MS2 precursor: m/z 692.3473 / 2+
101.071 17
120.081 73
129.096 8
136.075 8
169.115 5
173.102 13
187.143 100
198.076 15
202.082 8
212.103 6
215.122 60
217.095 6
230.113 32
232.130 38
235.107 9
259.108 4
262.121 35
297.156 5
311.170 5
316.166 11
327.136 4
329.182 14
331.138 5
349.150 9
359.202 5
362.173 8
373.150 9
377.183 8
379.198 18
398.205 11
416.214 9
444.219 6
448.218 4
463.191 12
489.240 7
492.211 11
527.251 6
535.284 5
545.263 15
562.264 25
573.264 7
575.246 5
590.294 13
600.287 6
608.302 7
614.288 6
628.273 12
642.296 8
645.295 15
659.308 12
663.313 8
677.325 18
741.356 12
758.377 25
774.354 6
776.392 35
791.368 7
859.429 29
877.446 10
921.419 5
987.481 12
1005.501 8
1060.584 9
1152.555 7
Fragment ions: 232.130 y2, 379.198 y3, 608.302 y5, 329.182 b3, 416.214 b4, 677.325 b6, 776.392 b7, 877.446 b8, 1005.501 b9, 362.173 y3-NH3, 590.294 y5-H2O, 311.170 b3-H2O, 398.205 b4-H2O, 659.308 b6-H2O, 758.377 b7-H2O, 859.429 b8-H2O, 987.481 b9-H2O, 187.143 a2, 202.082 int(NS), 212.103 int(TQ-H2O), 217.095 int(SF-H2O), 230.113 int(TQ), 235.107 int(SF), 262.121 int(FN), 331.138 int(NSF-H2O), 349.150 int(NSF), 377.183 int(TQF), 448.218 int(SFNV), 463.191 int(NSFN), 101.071 imm(Q), 120.081 imm(F)
Best hit: TINSFNVTQFNV
Certainty: 0.99
Modified residues: none; Precursor error: -2.2 ppm; Cleavages seen: 7 of 11; Precursor neutral mass: 1382.680 Da

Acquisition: Digest: trypsin.